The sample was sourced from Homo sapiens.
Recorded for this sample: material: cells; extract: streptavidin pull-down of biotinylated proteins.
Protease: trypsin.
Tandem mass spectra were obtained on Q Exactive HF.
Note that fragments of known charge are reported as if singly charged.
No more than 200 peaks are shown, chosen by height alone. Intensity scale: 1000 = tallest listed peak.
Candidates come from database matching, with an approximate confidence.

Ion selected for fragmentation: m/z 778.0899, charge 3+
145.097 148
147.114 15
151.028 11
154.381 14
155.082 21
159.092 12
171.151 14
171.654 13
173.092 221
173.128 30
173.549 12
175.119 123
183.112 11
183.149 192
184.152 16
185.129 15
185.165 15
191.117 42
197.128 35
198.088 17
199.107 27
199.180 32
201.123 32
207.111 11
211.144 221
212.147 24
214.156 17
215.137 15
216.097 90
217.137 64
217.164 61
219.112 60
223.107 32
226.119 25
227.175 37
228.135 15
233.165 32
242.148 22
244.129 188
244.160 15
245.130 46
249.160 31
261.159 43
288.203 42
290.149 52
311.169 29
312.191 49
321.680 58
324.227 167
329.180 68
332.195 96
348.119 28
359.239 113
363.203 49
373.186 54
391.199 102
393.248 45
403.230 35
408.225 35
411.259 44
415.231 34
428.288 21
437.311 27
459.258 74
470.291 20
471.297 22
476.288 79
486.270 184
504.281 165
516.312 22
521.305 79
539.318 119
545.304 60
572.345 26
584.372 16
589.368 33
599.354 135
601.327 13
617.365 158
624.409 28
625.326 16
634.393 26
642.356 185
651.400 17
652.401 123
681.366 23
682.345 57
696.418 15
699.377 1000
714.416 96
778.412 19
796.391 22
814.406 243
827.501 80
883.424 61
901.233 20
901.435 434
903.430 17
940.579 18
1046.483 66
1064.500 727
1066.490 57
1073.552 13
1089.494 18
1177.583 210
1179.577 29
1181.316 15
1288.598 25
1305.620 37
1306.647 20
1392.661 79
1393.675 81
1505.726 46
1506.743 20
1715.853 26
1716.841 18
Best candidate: TAAFLLPILSQIYSDGPGEALR, very high
Mods: none; Molecular formula: C107H170N26O32; Monoisotopic mass: 2331.2474 Da; Intensity explained: 82%; Bond coverage: 18 of 21; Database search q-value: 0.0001; From protein: ATP-dependent RNA helicase DDX3X (DDX3X, O00571); Protein's organism: Homo sapiens; Neutral mass: 2331.248 Da; Order not shown by the fragments: T1-A2, S10-Q11, G18-E19
Annotated peaks: a2 at 145.10, b2-H2O at 155.08, b2 at 173.09, int LS-CO at 173.13, y1 at 175.12, int LS-H2O at 183.11, int LP-CO at 183.15, int LP-CO 13C at 184.15, int AL at 185.13, int AF-CO at 191.12, int SQ-H2O at 198.09, int LL-CO at 199.18, int LS at 201.12, int LP at 211.14, int LP 13C at 212.15, int QI-CO at 214.16, int SQ at 216.10, int AF at 219.11, b3-H2O at 226.12, int LL at 227.18, int FL-CO at 233.17, int QI at 242.15, b3 at 244.13, b3 13C at 245.13, int FL at 261.16, y2 at 288.20, int AAF at 290.15, int LSQ-H2O at 311.17, y6²⁺ at 321.68, int LLP at 324.23, int LSQ at 329.18, int AFL at 332.20, y3 at 359.24, a4 at 363.20, b4-H2O at 373.19, b4 at 391.20, int PILS at 411.26, int LLPI at 437.31, int FLLP at 471.30, a5 at 476.29, b5-H2O at 486.27, b5 at 504.28, int PILSQ at 539.32, y5 at 545.30, a6 at 589.37, b6-H2O at 599.35, b6 at 617.37, y6-NH3 at 625.33, y6 at 642.36, int PILSQI at 652.40, y7-H2O at 681.37, y7-NH3 at 682.35, y7 at 699.38, b7 at 714.42, y8-H2O at 796.39, y8 at 814.41, b8 at 827.50, y9-H2O at 883.42, y9 at 901.44, b9 at 940.58, y10-H2O at 1046.48, y10 at 1064.50, y11 at 1177.58